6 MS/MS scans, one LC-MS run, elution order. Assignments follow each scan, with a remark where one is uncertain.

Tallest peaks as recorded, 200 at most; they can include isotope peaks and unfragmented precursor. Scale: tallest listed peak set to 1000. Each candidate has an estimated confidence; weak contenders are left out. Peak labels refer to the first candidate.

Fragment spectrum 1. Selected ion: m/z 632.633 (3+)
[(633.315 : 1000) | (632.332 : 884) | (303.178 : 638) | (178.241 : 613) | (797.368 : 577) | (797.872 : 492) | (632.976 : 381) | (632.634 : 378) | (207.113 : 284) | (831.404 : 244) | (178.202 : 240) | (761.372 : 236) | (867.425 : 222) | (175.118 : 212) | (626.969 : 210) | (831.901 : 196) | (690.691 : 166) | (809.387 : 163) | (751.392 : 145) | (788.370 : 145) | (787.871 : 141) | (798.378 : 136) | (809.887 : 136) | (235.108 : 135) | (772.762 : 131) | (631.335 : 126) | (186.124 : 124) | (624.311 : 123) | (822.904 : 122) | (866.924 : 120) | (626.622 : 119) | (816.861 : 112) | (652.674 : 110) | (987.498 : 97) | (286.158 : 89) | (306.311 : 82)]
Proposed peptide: not identified

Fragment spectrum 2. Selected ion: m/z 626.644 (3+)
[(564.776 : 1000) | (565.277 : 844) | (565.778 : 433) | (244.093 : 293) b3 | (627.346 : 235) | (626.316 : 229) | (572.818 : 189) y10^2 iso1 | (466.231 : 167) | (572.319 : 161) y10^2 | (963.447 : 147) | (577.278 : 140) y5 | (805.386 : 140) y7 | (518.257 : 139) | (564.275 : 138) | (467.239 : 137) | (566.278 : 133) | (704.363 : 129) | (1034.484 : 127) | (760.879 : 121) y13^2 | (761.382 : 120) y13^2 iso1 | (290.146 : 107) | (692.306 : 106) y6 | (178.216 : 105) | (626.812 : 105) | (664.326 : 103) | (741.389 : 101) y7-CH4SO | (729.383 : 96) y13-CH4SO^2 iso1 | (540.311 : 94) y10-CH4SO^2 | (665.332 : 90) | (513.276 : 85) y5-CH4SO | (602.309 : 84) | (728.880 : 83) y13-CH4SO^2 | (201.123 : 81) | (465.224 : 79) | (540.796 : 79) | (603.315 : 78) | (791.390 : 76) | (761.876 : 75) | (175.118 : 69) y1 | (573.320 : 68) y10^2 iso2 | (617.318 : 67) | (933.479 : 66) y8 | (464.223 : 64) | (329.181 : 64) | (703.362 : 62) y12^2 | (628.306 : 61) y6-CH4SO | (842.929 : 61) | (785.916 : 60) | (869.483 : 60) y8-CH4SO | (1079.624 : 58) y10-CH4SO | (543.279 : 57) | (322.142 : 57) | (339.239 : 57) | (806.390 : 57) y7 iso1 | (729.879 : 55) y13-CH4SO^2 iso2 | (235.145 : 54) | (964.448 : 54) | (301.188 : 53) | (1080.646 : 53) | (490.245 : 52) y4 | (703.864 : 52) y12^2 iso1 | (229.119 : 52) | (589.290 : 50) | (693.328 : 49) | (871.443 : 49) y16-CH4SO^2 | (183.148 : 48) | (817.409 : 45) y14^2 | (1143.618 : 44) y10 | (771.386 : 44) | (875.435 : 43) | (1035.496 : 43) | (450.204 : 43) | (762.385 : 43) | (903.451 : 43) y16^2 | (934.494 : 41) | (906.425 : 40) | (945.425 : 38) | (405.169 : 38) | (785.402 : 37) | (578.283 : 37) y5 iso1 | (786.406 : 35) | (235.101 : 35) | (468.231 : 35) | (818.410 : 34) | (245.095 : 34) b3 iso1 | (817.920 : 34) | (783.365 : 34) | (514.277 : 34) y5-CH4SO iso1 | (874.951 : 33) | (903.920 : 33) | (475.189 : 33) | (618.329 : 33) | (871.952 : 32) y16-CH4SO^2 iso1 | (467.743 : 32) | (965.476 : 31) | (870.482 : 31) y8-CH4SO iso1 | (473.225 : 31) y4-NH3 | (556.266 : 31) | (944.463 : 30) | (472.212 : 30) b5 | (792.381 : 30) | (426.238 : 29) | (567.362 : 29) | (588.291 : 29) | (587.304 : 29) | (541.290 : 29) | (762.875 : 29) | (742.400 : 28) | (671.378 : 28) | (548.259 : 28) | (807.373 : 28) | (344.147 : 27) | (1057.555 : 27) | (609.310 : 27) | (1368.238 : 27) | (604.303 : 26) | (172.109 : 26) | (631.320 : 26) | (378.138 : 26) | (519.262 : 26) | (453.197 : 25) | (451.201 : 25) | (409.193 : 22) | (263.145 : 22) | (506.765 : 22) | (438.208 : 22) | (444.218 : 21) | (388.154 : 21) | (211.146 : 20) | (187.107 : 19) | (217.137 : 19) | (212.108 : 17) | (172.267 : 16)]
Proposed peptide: AGDLDFDPLKLDSPAM[Oxidation]R with an M+1 precursor (confidence 99%)
Intensity explained: 27%
From protein: Uncharacterized protein (I4F81_008238, A0ACC3C6D4)

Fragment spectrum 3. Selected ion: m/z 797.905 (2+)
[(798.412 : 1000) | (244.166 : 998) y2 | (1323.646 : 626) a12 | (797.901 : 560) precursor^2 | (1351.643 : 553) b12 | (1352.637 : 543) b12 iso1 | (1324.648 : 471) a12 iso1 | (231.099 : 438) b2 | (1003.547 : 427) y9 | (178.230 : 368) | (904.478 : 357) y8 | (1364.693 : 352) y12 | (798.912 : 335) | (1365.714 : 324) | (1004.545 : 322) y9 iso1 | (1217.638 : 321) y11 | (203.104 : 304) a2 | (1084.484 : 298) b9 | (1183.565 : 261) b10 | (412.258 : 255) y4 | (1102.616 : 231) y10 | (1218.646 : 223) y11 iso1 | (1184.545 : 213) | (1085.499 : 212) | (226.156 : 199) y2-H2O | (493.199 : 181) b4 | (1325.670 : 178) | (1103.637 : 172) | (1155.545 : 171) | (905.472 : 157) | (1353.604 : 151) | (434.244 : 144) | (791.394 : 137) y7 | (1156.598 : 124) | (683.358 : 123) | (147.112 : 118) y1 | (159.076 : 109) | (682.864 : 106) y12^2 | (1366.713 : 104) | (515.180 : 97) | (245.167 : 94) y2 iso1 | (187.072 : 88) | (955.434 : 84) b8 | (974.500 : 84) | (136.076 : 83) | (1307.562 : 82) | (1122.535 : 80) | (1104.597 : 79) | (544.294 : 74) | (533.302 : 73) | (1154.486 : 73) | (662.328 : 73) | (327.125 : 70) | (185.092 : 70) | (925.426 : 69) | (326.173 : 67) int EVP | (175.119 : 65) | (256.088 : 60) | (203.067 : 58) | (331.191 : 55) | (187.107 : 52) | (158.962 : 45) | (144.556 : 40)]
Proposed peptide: TEFDVVLEEVPAPK + a sodium ion in place of a proton (+21.982 Da) (site open) (confidence 90%)

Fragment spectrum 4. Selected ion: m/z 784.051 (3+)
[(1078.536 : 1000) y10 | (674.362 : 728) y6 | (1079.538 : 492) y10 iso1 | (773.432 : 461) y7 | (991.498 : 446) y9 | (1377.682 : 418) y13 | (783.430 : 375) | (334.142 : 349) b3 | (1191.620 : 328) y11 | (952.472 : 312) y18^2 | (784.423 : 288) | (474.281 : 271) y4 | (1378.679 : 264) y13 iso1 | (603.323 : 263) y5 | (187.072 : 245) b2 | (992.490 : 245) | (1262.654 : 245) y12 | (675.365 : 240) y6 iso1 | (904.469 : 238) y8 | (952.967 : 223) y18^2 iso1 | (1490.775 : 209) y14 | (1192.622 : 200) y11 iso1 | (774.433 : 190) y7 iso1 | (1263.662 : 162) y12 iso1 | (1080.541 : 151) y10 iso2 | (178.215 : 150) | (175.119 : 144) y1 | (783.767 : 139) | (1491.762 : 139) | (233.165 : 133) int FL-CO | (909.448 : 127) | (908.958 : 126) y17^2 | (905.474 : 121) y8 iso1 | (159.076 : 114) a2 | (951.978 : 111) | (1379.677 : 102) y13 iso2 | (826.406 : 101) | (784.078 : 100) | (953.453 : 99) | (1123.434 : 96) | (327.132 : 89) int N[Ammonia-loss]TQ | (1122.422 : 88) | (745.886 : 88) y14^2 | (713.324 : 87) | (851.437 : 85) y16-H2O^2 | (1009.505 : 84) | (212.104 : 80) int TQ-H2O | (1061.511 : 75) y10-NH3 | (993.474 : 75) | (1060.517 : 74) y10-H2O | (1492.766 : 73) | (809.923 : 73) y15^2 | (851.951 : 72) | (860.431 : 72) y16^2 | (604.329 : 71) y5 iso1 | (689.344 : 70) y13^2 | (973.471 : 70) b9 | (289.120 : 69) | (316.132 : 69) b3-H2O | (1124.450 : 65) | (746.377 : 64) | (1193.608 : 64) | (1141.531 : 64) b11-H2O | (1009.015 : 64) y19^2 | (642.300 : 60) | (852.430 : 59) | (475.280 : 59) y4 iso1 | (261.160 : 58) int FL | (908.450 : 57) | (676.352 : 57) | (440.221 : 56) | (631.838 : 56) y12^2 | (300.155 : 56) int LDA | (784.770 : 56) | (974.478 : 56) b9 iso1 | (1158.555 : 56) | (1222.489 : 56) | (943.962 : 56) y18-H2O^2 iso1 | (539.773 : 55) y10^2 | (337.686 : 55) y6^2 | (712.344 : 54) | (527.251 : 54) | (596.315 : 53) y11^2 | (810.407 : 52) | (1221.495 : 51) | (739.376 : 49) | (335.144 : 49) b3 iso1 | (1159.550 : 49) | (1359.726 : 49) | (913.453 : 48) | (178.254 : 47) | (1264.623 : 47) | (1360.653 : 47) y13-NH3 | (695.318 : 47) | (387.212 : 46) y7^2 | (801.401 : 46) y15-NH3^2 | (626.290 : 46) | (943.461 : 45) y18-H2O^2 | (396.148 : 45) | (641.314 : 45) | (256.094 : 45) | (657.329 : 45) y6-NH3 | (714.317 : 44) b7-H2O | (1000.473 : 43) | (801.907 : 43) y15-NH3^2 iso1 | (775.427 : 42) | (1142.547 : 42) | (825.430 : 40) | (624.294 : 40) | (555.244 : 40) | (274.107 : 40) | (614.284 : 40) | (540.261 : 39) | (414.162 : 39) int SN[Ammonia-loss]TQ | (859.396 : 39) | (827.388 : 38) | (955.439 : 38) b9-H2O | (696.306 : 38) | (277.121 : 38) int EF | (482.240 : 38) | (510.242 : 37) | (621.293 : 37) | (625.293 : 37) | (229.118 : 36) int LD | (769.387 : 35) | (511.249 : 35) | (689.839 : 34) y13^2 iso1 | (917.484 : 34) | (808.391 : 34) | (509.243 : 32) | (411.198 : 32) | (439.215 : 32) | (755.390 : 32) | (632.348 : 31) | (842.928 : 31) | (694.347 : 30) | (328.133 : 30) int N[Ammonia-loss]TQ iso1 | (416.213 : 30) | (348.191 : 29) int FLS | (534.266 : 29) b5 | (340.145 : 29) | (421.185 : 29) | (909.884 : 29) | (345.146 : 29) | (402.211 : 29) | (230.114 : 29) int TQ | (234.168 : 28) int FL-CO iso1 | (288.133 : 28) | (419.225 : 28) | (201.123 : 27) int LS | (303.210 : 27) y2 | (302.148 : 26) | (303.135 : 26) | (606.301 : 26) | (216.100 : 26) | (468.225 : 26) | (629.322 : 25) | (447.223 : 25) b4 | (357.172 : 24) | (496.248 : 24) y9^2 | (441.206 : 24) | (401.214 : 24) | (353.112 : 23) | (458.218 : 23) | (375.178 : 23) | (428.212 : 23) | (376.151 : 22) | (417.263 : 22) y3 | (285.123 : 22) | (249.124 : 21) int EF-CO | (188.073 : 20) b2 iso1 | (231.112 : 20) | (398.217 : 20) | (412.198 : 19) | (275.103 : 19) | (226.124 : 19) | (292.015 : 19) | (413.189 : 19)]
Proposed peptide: GEFLSN[Ammonia-loss]TQLDALSSMVAEGNKR (confidence 70%); another sequence or form (confidence 30%)

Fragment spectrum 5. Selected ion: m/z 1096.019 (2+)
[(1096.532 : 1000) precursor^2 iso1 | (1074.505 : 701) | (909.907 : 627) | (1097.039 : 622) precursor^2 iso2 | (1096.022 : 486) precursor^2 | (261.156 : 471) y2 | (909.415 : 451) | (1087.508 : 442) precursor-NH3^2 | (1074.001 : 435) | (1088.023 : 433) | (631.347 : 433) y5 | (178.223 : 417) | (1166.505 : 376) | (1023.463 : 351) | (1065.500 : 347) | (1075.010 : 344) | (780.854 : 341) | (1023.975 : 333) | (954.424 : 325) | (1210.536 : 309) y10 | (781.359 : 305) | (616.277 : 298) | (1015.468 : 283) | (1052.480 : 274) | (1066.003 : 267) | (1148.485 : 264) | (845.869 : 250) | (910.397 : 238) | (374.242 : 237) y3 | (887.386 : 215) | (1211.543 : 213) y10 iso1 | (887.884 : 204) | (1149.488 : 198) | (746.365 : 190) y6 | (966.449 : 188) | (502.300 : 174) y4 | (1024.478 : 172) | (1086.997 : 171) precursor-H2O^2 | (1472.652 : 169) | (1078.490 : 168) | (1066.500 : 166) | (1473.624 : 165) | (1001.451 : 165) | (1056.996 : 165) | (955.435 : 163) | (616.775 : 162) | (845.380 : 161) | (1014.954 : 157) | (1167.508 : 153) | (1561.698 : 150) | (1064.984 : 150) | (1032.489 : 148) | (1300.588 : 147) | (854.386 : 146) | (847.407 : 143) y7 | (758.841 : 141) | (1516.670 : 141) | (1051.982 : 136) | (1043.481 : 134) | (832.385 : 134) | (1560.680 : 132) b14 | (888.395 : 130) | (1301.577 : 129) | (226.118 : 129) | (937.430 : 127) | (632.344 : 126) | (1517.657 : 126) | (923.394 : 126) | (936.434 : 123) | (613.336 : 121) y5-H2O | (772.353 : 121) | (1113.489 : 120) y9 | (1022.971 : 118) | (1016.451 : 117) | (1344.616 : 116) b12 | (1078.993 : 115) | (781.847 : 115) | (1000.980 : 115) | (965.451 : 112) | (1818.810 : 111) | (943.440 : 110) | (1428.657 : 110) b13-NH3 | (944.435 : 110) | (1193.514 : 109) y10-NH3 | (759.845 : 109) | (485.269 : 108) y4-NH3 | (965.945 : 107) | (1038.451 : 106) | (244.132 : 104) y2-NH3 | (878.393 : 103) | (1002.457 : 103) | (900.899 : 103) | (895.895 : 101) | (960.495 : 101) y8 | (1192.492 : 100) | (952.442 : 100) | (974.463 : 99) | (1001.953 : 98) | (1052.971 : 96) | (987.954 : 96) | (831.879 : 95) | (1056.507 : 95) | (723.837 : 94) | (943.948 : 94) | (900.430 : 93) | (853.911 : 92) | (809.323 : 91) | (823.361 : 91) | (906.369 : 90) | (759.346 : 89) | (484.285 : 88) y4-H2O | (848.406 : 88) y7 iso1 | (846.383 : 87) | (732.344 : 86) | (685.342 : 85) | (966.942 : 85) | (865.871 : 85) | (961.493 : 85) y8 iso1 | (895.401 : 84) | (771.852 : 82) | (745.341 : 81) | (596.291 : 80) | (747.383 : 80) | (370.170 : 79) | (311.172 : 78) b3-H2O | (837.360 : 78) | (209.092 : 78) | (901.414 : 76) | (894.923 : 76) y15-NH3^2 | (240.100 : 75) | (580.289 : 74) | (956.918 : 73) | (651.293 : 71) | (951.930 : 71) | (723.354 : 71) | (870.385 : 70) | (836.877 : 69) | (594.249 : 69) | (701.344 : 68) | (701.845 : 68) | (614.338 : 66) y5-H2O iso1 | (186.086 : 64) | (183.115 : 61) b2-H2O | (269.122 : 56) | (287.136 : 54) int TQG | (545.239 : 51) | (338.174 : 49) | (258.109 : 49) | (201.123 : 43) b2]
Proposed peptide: VTQGTFSFLPDLTDEQINK and a calcium ion in place of two protons (+37.947 Da), position not fixed by the fragments (confidence 90%)

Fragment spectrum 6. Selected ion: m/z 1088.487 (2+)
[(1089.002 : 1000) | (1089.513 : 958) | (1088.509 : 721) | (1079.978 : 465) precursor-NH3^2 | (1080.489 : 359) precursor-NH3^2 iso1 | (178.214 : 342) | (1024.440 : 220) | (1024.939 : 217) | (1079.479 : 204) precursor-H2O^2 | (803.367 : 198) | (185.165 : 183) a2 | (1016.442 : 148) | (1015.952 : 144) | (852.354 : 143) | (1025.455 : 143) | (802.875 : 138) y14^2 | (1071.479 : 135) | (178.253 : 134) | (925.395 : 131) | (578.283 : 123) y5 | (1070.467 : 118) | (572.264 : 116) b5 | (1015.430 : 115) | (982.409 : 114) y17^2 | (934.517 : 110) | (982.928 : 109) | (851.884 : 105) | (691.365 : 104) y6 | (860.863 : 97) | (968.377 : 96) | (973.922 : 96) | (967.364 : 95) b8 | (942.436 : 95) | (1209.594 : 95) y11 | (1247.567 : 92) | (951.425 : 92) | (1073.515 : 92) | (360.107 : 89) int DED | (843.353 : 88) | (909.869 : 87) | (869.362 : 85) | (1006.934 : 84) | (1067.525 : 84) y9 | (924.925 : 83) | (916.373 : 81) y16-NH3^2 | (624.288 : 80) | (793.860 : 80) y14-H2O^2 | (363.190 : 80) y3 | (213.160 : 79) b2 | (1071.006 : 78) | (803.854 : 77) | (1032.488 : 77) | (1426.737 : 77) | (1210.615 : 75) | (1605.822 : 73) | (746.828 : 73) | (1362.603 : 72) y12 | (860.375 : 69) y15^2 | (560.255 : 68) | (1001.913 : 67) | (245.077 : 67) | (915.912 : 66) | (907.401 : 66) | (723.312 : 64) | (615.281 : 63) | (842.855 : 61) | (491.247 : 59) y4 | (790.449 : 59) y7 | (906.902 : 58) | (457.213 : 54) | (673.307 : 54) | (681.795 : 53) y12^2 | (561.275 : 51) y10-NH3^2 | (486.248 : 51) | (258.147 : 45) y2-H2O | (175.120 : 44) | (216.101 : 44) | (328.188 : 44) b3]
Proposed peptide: LVDEDIEDAANYVLSQSEK and a calcium ion in place of two protons (+37.947 Da), position not fixed by the fragments (confidence 90%)

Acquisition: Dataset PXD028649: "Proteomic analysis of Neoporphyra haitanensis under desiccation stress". Derived from Pyropia haitanensis. Freeze-dried thalli lysed in SDT buffer, acetone-precipitated, trypsin-digested, desalted; peptides fractionated and analysed by nano-LC (Easy-nLC 1200, PepMap C18) MS/MS on an Orbitrap Fusion Lumos; label-free quantification. Sample details: material: thalli; treatment: hydrated (control). The peptides come from proteins digested with trypsin. The mass spectrometer used was Orbitrap Fusion Lumos, with HCD as the fragmentation method.